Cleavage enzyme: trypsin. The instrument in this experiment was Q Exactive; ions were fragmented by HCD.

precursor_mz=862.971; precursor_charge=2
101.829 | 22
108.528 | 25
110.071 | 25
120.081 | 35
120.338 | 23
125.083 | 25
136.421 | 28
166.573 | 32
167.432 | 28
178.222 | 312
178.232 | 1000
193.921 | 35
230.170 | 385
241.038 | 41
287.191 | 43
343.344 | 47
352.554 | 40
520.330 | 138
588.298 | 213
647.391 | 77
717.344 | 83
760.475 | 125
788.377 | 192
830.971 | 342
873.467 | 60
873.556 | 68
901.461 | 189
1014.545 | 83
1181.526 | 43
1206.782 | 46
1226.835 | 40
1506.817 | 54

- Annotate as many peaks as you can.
  287.191: b1
588.298: b3
717.344: b4
788.377: b5
901.461: b6
1014.545: b7
647.391: y4-CH4SO
760.475: y5-CH4SO
873.556: y6-CH4SO
873.467: a6
830.971: parent-CH4SO++
230.170: tag ion

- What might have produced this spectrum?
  {"[TMT6plex]-GWDEALLTM[Oxidation]SK[TMT6plex]": "near certain, 99%"}

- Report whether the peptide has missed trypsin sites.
  The peptide contains none.

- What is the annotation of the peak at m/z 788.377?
  The signal at m/z 788.377 corresponds to b5, namely the first 5 residues (GWDEA), charge 1+.

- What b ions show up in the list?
  b1, b3, b4, b5, b6 and b7.